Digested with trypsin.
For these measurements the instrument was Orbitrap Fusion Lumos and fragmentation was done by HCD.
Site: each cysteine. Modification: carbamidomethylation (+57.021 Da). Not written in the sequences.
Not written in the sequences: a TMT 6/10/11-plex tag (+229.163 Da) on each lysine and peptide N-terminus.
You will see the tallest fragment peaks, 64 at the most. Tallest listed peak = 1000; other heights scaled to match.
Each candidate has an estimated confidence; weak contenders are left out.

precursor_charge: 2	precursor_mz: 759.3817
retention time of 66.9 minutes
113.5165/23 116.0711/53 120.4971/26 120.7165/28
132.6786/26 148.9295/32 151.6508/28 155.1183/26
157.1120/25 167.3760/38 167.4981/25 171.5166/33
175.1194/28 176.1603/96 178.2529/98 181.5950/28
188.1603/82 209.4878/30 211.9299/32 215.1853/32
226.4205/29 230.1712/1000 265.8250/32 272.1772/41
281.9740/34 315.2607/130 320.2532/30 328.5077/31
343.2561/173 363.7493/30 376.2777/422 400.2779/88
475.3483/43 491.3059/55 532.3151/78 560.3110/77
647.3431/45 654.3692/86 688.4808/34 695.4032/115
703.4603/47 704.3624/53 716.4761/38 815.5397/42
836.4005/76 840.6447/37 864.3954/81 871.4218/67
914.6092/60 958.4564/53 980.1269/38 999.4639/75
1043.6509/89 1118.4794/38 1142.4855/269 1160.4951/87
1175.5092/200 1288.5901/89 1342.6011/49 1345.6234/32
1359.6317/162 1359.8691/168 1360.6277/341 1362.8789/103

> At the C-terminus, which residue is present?
K (lysine).

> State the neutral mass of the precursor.
A neutral mass of 1516.749 Da follows from (m/z − 1.00728) × 2.

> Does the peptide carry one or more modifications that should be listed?
No, none to report.

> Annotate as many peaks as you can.
376.2777 [y1 +K] | 491.3059 [y2 +D] | 654.3692 [y3 +Y] | 871.4218 [y5 +GC] | 958.4564 [y6 +S] | 1118.4794 [y7 +C] | 1175.5092 [y8 +G] | 343.2561 [b1 +L] | 400.2779 [b2 +G] | 560.3110 [b3 +C] | 647.3431 [b4 +S] | 704.3624 [b5 +G] | 864.3954 [b6 +C] | 1142.4855 [b8 +YD] | 315.2607 [a1] | 532.3151 [a3] | 836.4005 [a6] | 230.1712 [intact tag]

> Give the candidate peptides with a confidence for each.
#1 LGCSGCYDK (confident)

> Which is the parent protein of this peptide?
UvrB/UvrC protein (Dhaf_0387, B8G1T1), residues 86 to 94.

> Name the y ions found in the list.
y1, y2, y3, y5, y6, y7 and y8.

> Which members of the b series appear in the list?
b1, b2, b3, b4, b5, b6 and b8.

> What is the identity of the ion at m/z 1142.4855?
m/z 1142.4855 is b8: the first 8 residues (LGCSGCYD), charge 1+.